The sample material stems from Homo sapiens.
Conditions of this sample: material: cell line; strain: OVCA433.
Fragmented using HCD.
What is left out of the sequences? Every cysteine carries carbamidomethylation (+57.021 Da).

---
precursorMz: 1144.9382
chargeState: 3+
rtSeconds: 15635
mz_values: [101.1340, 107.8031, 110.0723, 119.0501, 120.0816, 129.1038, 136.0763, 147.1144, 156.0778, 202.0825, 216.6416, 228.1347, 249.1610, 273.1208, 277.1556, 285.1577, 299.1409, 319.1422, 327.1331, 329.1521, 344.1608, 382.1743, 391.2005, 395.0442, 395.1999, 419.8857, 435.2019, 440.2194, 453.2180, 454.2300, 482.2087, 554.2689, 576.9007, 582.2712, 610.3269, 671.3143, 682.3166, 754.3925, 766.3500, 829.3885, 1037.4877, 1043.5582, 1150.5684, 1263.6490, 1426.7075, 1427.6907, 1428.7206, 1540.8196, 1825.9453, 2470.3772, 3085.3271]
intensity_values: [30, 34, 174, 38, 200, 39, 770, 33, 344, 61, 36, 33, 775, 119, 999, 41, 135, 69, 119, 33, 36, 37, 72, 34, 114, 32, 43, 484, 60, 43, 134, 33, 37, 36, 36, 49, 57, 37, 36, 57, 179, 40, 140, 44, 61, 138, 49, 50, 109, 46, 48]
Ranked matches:
* IYYINSAASFFAFIATLLYILHAFSIYYH - strong, 90%
Mods: none | Molecular formula: C173H238N34O40 | Share of listed intensity explained: 79% | Bonds covered: 11 of 28 | Organism: Homo sapiens | Measured neutral mass: 3431.793 Da | Order taken from the database: I1-Y2, I4-L18, H22-A23, S25-I26
Fragment assignments: 156.0778 -> y1 | 319.1422 -> y2 | 482.2087 -> y3 | 682.3166 -> y5 | 829.3885 -> y6 | 1037.4877 -> y8 | 1150.5684 -> y9 | 1263.6490 -> y10 | 1426.7075 -> y11 | 277.1556 -> b2 | 440.2194 -> b3 | 249.1610 -> a2 | 202.0825 -> int NS | 228.1347 -> int IN | 273.1208 -> int NSA | 299.1409 -> int YY-CO | 327.1331 -> int YY | 382.1743 -> int SFF | 391.2005 -> int YIN | 453.2180 -> int ASFF | 110.0723 -> immonium H | 120.0816 -> immonium F | 136.0763 -> immonium Y